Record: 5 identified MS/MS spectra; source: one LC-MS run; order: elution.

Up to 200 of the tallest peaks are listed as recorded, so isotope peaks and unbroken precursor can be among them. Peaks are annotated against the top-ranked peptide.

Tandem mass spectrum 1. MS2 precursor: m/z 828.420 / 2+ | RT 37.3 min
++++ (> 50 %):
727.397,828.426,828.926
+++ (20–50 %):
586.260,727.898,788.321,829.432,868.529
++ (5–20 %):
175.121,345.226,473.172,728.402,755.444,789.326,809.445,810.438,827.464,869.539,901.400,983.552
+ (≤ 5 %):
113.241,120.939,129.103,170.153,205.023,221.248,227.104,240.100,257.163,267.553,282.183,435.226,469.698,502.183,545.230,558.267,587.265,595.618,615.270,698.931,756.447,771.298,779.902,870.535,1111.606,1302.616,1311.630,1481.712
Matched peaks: 175.121 [y1 +R]; 345.226 [y3 +AV]; 755.444 [y7]; 868.529 [y8 +L]; 983.552 [y9 +D]; 1111.606 [y10 +Q]; 727.397 [y13^2 +GRE]; 545.230 [b5]; 788.321 [b7 +QD]; 901.400 [b8 +L]; 1311.630 [b12]; 1481.712 [b14 +AV]; 257.163 [y2-NH3]; 771.298 [b7-NH3]; 828.426 [p^2]; 282.183 [PLA internal]; 727.898 [y13^2 13C]; 728.402 [y13^2 13C2]; 756.447 [y7 13C]; 789.326 [b7 13C]; 828.926 [p^2 13C]; 829.432 [p^2 13C2]; 869.539 [y8 13C]; 870.535 [y8 13C2]
Best candidate: SN(deam)GREQDLPLAEAVR, high
Formula: C68H114N22O26
Explained intensity: 85%
Bonds covered: 7 of 14
Species: Homo sapiens
Observed mass: 1654.825 Da
Residues the ladder does not order: S1-N2, G3-E5, P9-E12, A13-V14

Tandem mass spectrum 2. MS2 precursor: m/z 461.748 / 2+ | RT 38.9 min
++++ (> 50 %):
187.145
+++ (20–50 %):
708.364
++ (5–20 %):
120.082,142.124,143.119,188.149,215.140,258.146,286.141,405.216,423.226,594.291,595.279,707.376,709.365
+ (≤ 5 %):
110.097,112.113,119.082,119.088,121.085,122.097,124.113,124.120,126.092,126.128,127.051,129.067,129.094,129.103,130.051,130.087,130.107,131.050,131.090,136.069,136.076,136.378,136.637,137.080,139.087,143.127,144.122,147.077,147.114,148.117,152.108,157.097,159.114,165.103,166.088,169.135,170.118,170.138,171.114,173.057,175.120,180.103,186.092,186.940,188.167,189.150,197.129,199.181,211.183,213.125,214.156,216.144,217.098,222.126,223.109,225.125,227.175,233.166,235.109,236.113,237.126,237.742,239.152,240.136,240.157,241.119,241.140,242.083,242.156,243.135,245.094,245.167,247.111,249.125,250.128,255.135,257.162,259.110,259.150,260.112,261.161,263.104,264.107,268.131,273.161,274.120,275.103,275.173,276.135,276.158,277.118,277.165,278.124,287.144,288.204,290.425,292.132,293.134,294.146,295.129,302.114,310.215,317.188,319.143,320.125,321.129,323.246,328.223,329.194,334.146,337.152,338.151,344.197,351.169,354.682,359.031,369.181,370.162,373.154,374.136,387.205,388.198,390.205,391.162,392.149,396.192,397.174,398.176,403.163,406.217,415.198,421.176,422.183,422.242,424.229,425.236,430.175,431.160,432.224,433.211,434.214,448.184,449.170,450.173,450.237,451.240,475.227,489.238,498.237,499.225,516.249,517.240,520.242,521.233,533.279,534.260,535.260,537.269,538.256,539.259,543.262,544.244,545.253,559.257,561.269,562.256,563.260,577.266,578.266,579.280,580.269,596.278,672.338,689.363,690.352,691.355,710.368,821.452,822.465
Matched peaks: 147.114 [y1 +K]; 276.158 [y2 +Q(deam)]; 423.226 [y3 +F]; 538.256 [y4 +D]; 595.279 [y5 +G]; 708.364 [y6 +I]; 354.682 [y6^2]; 821.452 [y7 +I]; 215.140 [b2 +TI]; 328.223 [b3 +I]; 129.103 [y1-H2O]; 130.087 [y1-NH3]; 258.146 [y2-H2O]; 405.216 [y3-H2O]; 520.242 [y4-H2O]; 521.233 [y4-NH3]; 577.266 [y5-H2O]; 690.352 [y6-H2O]; 197.129 [b2-H2O]; 310.215 [b3-H2O]; 187.145 [a2]; 143.119 [IG-CO internal]; 171.114 [IG internal]; 173.057 [GD internal]; 235.109 [DF-CO internal]; 263.104 [DF internal]; 286.141 [IGD internal]; 320.125 [GDF internal]; 392.149 [DFQ(deam) internal]; 433.211 [IGDF internal]; 449.170 [GDFQ(deam) internal]; 120.082 [F immonium]; 121.085 [F immonium 13C]; 130.107 [y1-H2O 13C]; 131.090 [y1-NH3 13C]; 144.122 [IG-CO internal 13C]; 148.117 [y1 13C]; 188.149 [a2 13C]; 189.150 [a2 13C2]; 216.144 [b2 13C]; 236.113 [DF-CO internal 13C]; 259.150 [y2-H2O 13C]; 264.107 [DF internal 13C]; 277.165 [y2 13C]; 287.144 [IGD internal 13C]; 321.129 [GDF internal 13C]; 406.217 [y3-H2O 13C]; 424.229 [y3 13C]; 425.236 [y3 13C2]; 434.214 [IGDF internal 13C]; 450.173 [GDFQ(deam) internal 13C]; 539.259 [y4 13C]; 578.266 [y5-H2O 13C]; 596.278 [y5 13C]; 691.355 [y6-H2O 13C]; 709.365 [y6 13C]; 710.368 [y6 13C2]
Best candidate: TIIGDFQ(deam)K, high
Formula: C42H67N9O14
Explained intensity: 73%
Bonds covered: 7 of 7
Species: Homo sapiens
Observed mass: 921.481 Da
Residues the ladder does not order: none

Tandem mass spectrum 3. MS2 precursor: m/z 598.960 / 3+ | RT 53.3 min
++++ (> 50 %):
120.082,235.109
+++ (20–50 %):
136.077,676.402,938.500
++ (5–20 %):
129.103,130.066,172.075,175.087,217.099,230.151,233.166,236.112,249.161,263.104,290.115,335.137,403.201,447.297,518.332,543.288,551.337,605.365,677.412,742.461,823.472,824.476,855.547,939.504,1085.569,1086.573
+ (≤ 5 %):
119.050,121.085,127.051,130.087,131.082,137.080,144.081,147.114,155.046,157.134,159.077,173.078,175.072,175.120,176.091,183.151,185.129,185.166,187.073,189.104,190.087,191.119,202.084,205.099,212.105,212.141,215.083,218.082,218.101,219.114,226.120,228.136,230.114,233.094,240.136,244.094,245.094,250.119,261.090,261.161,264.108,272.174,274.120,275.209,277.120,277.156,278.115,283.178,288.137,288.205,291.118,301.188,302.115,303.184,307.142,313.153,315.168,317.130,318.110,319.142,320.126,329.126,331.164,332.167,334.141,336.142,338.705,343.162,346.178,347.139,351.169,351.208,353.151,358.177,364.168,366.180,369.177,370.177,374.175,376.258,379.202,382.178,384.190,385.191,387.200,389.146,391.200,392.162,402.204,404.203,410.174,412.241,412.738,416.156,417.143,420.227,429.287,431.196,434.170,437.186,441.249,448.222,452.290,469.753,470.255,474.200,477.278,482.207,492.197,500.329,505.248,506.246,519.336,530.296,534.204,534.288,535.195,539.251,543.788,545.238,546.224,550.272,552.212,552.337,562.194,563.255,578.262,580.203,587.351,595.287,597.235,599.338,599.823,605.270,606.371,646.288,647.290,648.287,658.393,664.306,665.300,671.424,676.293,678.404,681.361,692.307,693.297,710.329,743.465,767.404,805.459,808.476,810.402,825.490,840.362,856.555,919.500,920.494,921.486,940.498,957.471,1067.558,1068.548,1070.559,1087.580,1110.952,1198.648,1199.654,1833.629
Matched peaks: 147.114 [y1 +K]; 275.209 [y2 +K]; 376.258 [y3 +T]; 447.297 [y4 +A]; 518.332 [y5 +A]; 605.365 [y6 +S]; 303.184 [y6^2]; 676.402 [y7 +A]; 338.705 [y7^2]; 823.472 [y8 +F]; 412.241 [y8^2]; 938.500 [y9 +N(deam)]; 469.753 [y9^2]; 1085.569 [y10 +F]; 543.288 [y10^2]; 1198.648 [y11 +L]; 681.361 [y12^2 +Y]; 263.104 [b2 +DF]; 320.126 [b3 +G]; 434.170 [b4 +N]; 597.235 [b5 +Y]; 129.103 [y1-H2O]; 130.087 [y1-NH3]; 429.287 [y4-H2O]; 587.351 [y6-H2O]; 658.393 [y7-H2O]; 805.459 [y8-H2O]; 920.494 [y9-H2O]; 1067.558 [y10-H2O]; 1068.548 [y10-NH3]; 534.288 [y10-H2O^2]; 245.094 [b2-H2O]; 302.115 [b3-H2O]; 416.156 [b4-H2O]; 417.143 [b4-NH3]; 580.203 [b5-NH3]; 692.307 [b6-H2O]; 693.297 [b6-NH3]; 840.362 [b7-NH3]; 235.109 [a2]; 131.082 [AS-CO internal]; 159.077 [AS internal]; 172.075 [GN internal]; 191.119 [FA-CO internal]; 205.099 [FG internal]; 212.105 [ASA-H2O internal]; 212.141 [TK-H2O internal]; 219.114 [FA internal]; 230.114 [ASA internal]; 230.151 [TK internal]; 233.166 [LF-CO internal]; 249.161 [YL-CO internal]; 250.119 [NY-CO internal]; 261.161 [LF internal]; 277.156 [YL internal]; 278.115 [NY internal]; 283.178 [ATK-H2O internal]; 301.188 [ATK internal]; 319.142 [FGN internal]; 331.164 [SAAT internal]; 334.141 [N(deam)FA internal]; 335.137 [GNY internal]; 391.200 [NYL internal]; 410.174 [FN(deam)F internal]; 448.222 [GNYL internal]; 482.207 [FGNY internal]; 539.251 [YLFN(deam) internal]; 120.082 [F immonium]; 136.077 [Y immonium]; 121.085 [F immonium 13C]; 137.080 [Y immonium 13C]; 173.078 [GN internal 13C]; 236.112 [a2 13C]; 264.108 [b2 13C]; 332.167 [SAAT internal 13C]; 336.142 [GNY internal 13C]; 470.255 [y9^2 13C]; 519.336 [y5 13C]; 543.788 [y10^2 13C]; 606.371 [y6 13C]; 677.412 [y7 13C]; 824.476 [y8 13C]; 939.504 [y9 13C]; 1086.573 [y10 13C]; 1087.580 [y10 13C2]; 1199.654 [y11 13C]
Best candidate: DFGNYLFN(deam)FASAATKK, high
Formula: C84H119N19O25
Explained intensity: 71%
Bonds covered: 14 of 15
Species: Homo sapiens
Observed mass: 1793.858 Da
Residues the ladder does not order: D1-F2

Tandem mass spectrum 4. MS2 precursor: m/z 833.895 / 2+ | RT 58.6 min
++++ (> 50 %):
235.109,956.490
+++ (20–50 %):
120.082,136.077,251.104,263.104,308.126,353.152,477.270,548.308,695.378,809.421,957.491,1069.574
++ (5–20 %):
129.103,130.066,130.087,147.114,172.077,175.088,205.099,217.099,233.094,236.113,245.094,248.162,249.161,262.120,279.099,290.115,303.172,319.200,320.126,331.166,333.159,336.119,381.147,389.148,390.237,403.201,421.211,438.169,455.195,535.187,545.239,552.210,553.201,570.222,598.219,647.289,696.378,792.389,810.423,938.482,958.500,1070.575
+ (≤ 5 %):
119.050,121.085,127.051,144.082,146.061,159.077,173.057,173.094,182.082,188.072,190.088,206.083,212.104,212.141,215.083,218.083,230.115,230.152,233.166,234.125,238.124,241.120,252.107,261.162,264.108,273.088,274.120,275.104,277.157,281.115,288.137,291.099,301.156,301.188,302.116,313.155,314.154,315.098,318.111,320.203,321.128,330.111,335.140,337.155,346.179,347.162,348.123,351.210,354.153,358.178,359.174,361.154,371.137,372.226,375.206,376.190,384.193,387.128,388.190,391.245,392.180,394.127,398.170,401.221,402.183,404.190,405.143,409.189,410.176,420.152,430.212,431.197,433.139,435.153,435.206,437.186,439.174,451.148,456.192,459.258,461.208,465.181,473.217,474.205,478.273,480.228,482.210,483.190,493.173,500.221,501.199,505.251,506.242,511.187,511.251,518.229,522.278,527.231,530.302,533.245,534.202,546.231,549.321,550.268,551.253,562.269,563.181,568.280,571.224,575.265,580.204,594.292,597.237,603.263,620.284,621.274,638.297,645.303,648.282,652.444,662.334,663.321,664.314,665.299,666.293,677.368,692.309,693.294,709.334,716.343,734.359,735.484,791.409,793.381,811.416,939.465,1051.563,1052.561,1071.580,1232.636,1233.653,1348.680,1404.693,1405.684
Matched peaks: 147.114 [y1 +K]; 248.162 [y2 +T]; 319.200 [y3 +A]; 390.237 [y4 +A]; 477.270 [y5 +S]; 548.308 [y6 +A]; 695.378 [y7 +F]; 809.421 [y8 +N]; 956.490 [y9 +F]; 1069.574 [y10 +L]; 1232.636 [y11 +Y]; 1404.693 [y13 +GN(deam)]; 263.104 [b2 +DF]; 320.126 [b3 +G]; 435.153 [b4 +N(deam)]; 598.219 [b5 +Y]; 129.103 [y1-H2O]; 130.087 [y1-NH3]; 230.152 [y2-H2O]; 301.188 [y3-H2O]; 372.226 [y4-H2O]; 459.258 [y5-H2O]; 530.302 [y6-H2O]; 677.368 [y7-H2O]; 791.409 [y8-H2O]; 792.389 [y8-NH3]; 938.482 [y9-H2O]; 939.465 [y9-NH3]; 1051.563 [y10-H2O]; 245.094 [b2-H2O]; 302.116 [b3-H2O]; 580.204 [b5-H2O]; 693.294 [b6-H2O]; 235.109 [a2]; 570.222 [a5]; 159.077 [AS internal]; 173.057 [GN(deam) internal]; 173.094 [AT internal]; 205.099 [FG internal]; 212.104 [ASA-H2O internal]; 230.115 [ASA internal]; 233.166 [LF-CO internal]; 234.125 [FN-CO internal]; 249.161 [YL-CO internal]; 251.104 [N(deam)Y-CO internal]; 261.162 [LF internal]; 262.120 [FN internal]; 277.157 [YL internal]; 279.099 [N(deam)Y internal]; 331.166 [SAAT internal]; 333.159 [NFA internal]; 336.119 [GN(deam)Y internal]; 375.206 [LFN internal]; 409.189 [FNF internal]; 480.228 [FNFA internal]; 483.190 [FGN(deam)Y internal]; 522.278 [LFNF internal]; 120.082 [F immonium]; 136.077 [Y immonium]; 121.085 [F immonium 13C]; 236.113 [a2 13C]; 252.107 [N(deam)Y-CO internal 13C]; 264.108 [b2 13C]; 320.203 [y3 13C]; 321.128 [b3 13C]; 478.273 [y5 13C]; 571.224 [a5 13C]; 696.378 [y7 13C]; 810.423 [y8 13C]; 957.491 [y9 13C]; 958.500 [y9 13C2]; 1052.561 [y10-H2O 13C]; 1070.575 [y10 13C]; 1071.580 [y10 13C2]; 1405.684 [y13 13C]
Best candidate: DFGN(deam)YLFNFASAATK, very high
Formula: C78H107N17O24
Explained intensity: 63%
Bonds covered: 13 of 14
Species: Homo sapiens
Observed mass: 1665.775 Da
Residues the ladder does not order: D1-F2

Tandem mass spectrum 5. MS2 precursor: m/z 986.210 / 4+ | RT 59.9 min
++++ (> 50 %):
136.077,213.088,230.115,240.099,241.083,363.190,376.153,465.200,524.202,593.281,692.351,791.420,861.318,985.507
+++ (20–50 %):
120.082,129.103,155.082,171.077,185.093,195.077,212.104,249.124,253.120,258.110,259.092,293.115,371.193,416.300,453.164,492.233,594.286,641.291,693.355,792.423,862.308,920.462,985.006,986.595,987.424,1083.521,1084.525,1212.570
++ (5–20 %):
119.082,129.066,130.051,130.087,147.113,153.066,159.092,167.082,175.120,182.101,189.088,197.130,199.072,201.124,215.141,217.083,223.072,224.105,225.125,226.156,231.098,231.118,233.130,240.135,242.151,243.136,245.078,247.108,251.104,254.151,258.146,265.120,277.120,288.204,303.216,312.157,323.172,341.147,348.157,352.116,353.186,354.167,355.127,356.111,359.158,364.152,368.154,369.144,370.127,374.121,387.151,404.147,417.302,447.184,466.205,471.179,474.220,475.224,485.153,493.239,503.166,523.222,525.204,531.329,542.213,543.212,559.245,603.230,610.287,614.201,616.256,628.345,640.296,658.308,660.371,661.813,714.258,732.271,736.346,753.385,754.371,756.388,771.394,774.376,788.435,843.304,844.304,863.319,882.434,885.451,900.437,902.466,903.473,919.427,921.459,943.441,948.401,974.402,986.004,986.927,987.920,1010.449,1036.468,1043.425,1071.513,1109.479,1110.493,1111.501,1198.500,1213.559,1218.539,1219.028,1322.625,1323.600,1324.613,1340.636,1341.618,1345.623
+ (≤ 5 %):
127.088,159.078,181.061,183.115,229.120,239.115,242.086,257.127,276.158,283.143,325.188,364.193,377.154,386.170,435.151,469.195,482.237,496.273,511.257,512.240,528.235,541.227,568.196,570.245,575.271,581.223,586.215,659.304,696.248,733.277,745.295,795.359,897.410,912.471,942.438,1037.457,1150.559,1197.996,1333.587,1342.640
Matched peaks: 147.113 [y1 +K]; 276.158 [y2 +E]; 363.190 [y3 +S]; 182.101 [y3^2]; 492.233 [y4 +E]; 593.281 [y5 +T]; 692.351 [y6 +V]; 791.420 [y7 +V]; 920.462 [y8 +E]; 1083.521 [y9 +Y]; 1212.570 [y10 +E]; 1340.636 [y11 +Q]; 258.110 [b2 +QE]; 387.151 [b3 +E]; 559.245 [b5 +TA]; 658.308 [b6 +V]; 771.394 [b7 +L]; 900.437 [b8 +E]; 129.103 [y1-H2O]; 130.087 [y1-NH3]; 258.146 [y2-H2O]; 474.220 [y4-H2O]; 575.271 [y5-H2O]; 1322.625 [y11-H2O]; 1323.600 [y11-NH3]; 661.813 [y11-H2O^2]; 240.099 [b2-H2O]; 241.083 [b2-NH3]; 369.144 [b3-H2O]; 370.127 [b3-NH3]; 471.179 [b4-NH3]; 541.227 [b5-H2O]; 542.213 [b5-NH3]; 640.296 [b6-H2O]; 753.385 [b7-H2O]; 754.371 [b7-NH3]; 882.434 [b8-H2O]; 230.115 [a2]; 359.158 [a3]; 159.078 [SA internal]; 183.115 [VT-H2O internal]; 189.088 [ES-CO internal]; 199.072 [ES-H2O internal]; 201.124 [VT internal]; 213.088 [ET-H2O internal]; 215.141 [LE-CO internal]; 217.083 [ES internal]; 225.125 [LE-H2O internal]; 229.120 [EV internal]; 231.098 [ET internal]; 242.151 [LQ internal]; 243.136 [LE internal]; 245.078 [ED internal]; 257.127 [QQ internal]; 259.092 [EE internal]; 265.120 [EY-CO internal]; 293.115 [EY internal]; 353.186 [ELQ-H2O internal]; 356.111 [EED-H2O internal]; 371.193 [ELQ internal]; 374.121 [EED internal]; 386.170 [QQE internal]; 136.077 [Y immonium]; 159.092 [W immonium]; 231.118 [a2 13C]; 242.086 [b2-NH3 13C]; 364.193 [y3 13C]; 493.239 [y4 13C]; 543.212 [b5-NH3 13C]; 594.286 [y5 13C]; 693.355 [y6 13C]; 792.423 [y7 13C]; 921.459 [y8 13C]; 1084.525 [y9 13C]; 1324.613 [y11-NH3 13C]
Best candidate: QEETAVLEEDSADWEKELQQELQEYEVVTESEK with an M+1 precursor, high
Formula: C168H258N40O69
Explained intensity: 50%
Bonds covered: 17 of 32
Species: Homo sapiens
Observed mass: 3940.811 Da (M+1 peak)
Residues the ladder does not order: Q1-E2, T4-A5, E9-L22

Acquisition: Organism of origin: Homo sapiens. Protein digestion was performed with trypsin. Acquired with HCD fragmentation.